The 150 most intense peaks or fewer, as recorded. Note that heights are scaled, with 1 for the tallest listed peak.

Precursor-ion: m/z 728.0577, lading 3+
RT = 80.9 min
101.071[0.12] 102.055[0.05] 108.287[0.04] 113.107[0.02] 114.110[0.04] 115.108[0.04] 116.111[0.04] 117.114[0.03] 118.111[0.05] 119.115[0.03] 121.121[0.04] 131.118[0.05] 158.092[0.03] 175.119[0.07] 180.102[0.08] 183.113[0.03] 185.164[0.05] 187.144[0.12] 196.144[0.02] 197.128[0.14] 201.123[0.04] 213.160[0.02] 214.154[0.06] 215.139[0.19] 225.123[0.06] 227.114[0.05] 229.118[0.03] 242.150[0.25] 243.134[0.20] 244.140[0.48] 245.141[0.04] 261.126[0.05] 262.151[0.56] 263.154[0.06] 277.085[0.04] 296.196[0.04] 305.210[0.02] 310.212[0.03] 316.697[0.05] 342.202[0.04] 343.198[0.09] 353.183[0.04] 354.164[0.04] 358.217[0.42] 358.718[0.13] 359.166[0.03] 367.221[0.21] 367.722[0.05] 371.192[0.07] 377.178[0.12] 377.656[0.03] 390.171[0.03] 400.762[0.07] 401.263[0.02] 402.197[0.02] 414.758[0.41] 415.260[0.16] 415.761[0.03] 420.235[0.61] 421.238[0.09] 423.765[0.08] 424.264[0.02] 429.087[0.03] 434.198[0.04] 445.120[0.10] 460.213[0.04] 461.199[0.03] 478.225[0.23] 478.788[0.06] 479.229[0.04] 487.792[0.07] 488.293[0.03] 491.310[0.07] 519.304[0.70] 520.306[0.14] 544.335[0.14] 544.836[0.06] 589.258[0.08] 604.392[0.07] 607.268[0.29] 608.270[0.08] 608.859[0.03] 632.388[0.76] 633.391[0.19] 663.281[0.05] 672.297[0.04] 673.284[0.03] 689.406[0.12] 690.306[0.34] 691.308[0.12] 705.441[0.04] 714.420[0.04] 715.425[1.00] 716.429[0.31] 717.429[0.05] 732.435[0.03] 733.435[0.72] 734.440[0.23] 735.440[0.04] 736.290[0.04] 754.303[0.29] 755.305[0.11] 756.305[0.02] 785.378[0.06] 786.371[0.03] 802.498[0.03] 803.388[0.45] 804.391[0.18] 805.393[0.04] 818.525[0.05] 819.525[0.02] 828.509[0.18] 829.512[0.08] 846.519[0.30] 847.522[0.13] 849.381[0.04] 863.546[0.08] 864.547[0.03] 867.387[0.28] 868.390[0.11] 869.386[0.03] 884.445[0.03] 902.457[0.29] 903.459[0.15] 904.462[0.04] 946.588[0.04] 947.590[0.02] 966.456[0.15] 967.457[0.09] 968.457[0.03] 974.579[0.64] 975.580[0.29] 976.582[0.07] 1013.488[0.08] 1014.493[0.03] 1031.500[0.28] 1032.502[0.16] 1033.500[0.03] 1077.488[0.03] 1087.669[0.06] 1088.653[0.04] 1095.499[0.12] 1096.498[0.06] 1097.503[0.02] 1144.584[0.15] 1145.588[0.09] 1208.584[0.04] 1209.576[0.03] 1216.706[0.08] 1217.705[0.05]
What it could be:
1) (itraq8)-DVLTLQLEVLM(ox)ETDSR, 99%
Chemical formula: C86[13C]7H160N23[15N]O33S; Precursor error: +0.3 ppm; Explained intensity: 82%; Bonds covered: 15 of 15; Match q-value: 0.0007; Measured neutral mass: 2181.151 Da; Residues whose order the peaks leave open: none
Peak identities: 101.071: immonium Q, 102.055: immonium E, 113.107: tag reporter, 114.110: tag reporter, 115.108: tag reporter, 116.111: tag reporter, 117.114: tag reporter, 118.111: tag reporter, 119.115: tag reporter, 121.121: tag reporter, 158.092: y(1)-NH3, 175.119: y(1), 185.164: internal VL-CO, 187.144: internal LT-CO, 197.128: internal LT-H2O, 201.123: internal EV-CO, 213.160: internal VL, 214.154: internal LQ-CO, 215.139: internal LT, 225.123: internal LE-H2O, 229.118: internal EV, 242.150: internal LQ, 243.134: internal LE, 244.140: y(2)-H2O, 245.141: y(2)-H2O isotope, 261.126: internal LM(ox), 262.151: y(2), 263.154: y(2) isotope, 277.085: internal M(ox)E, 305.210: whole tag, 342.202: internal LEV, 343.198: internal TLQ, 353.183: internal QLE-H2O, 359.166: y(3)-H2O, 371.192: internal QLE, 377.178: y(3), 377.656: y(6)++, 390.171: internal LM(ox)E, 402.197: y(7)-CH4SO++, 420.235: b(1), 421.238: b(1) isotope, 434.198: y(7)++, 460.213: y(4)-H2O, 461.199: y(4)-NH3, 478.225: y(4), 479.229: y(4) isotope, 491.310: a(2), 519.304: b(2), 520.306: b(2) isotope, 589.258: y(5)-H2O, 604.392: a(3), 607.268: y(5), 608.270: y(5) isotope, 632.388: b(3), 633.391: b(3) isotope, 690.306: y(6)-CH4SO, 691.308: y(6)-CH4SO isotope, 705.441: a(4), 715.425: b(4)-H2O, 716.429: b(4)-H2O isotope, 717.429: b(4)-H2O 2nd isotope, 733.435: b(4), 734.440: b(4) isotope, 735.440: b(4) 2nd isotope, 736.290: y(6)-H2O, 754.303: y(6), 755.305: y(6) isotope, 756.305: y(6) 2nd isotope, 803.388: y(7)-CH4SO, 804.391: y(7)-CH4SO isotope, 805.393: y(7)-CH4SO 2nd isotope, 818.525: a(5), 819.525: a(5) isotope, 828.509: b(5)-H2O, 829.512: b(5)-H2O isotope, 846.519: b(5), 847.522: b(5) isotope, 849.381: y(7)-H2O, 867.387: y(7), 868.390: y(7) isotope, 869.386: y(7) 2nd isotope, 902.457: y(8)-CH4SO, 903.459: y(8)-CH4SO isotope, 904.462: y(8)-CH4SO 2nd isotope, 946.588: a(6), 947.590: a(6) isotope, 966.456: y(8), 967.457: y(8) isotope, 968.457: y(8) 2nd isotope, 974.579: b(6), 975.580: b(6) isotope, 976.582: b(6) 2nd isotope, 1031.500: y(9)-CH4SO, 1032.502: y(9)-CH4SO isotope, 1033.500: y(9)-CH4SO 2nd isotope, 1077.488: y(9)-H2O, 1087.669: b(7), 1095.499: y(9), 1096.498: y(9) isotope, 1097.503: y(9) 2nd isotope, 1144.584: y(10)-CH4SO, 1145.588: y(10)-CH4SO isotope, 1208.584: y(10), 1209.576: y(10) isotope, 1216.706: b(8), 1217.705: b(8) isotope

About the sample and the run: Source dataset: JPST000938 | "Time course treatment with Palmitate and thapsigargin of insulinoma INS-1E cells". Sample species: Rattus rattus. Sample conditions: material: INS-1E insulinoma cells; strain: INS-1E. Digestion: trypsin. MS instrument: LTQ Orbitrap Velos | fragmentation: HCD.